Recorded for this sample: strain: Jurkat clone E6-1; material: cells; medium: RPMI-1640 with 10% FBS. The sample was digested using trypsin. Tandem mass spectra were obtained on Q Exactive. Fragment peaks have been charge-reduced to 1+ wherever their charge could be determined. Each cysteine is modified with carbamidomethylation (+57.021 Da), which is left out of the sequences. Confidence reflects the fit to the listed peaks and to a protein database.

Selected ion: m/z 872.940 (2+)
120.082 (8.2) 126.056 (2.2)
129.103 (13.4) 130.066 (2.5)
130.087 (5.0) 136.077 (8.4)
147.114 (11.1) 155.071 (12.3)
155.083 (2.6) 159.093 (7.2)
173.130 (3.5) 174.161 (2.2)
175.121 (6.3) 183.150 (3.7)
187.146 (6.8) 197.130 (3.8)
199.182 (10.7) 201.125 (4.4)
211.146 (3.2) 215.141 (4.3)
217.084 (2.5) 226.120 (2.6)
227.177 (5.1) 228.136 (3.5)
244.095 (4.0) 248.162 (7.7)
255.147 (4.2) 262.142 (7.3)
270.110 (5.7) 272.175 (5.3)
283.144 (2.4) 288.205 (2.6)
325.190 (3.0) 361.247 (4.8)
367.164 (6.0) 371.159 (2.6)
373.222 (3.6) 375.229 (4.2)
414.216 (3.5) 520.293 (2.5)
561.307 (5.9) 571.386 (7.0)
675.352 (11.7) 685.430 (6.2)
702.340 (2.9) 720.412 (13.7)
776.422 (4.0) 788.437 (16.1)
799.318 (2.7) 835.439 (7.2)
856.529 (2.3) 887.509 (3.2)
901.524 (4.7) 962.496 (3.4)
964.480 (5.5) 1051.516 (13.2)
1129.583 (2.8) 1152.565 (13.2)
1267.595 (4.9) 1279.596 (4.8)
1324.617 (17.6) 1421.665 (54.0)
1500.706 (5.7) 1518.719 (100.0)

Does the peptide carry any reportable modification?
No, nothing to report.

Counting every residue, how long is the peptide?
Residue count: 16.

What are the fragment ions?
175.121  y1
272.175  y2
373.222  y3
520.293  y4
720.412  y6
835.439  y7
964.480  y8
1051.516  y9
1152.565  y10
1267.595  y11
1324.617  y12
1421.665  y13
1518.719  y14
227.177  b2
255.147  y2-NH3
1500.706  y14-H2O
199.182  a2
155.083  internal PG
173.130  internal SL-CO
183.150  internal LP-CO
201.125  internal SL
211.146  internal LP
217.084  internal DT
270.110  internal PGD
367.164  internal PPGD
371.159  internal PGDT
120.082  imm. F

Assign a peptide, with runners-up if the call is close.
LLPPGDTSEDSLFTPR (near certain, 99%)

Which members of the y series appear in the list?
y1, y2, y3, y4, y6, y7, y8, y9, y10, y11, y12, y13 and y14.

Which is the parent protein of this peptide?
Pleckstrin homology domain-containing family A member 2 (PLEKHA2, Q9HB19), residues 367 to 382.

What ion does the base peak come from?
The ion y14 gives the peak at m/z 1518.719; it corresponds to the last 14 residues (PPGDTSEDSLFTPR), charge 1+.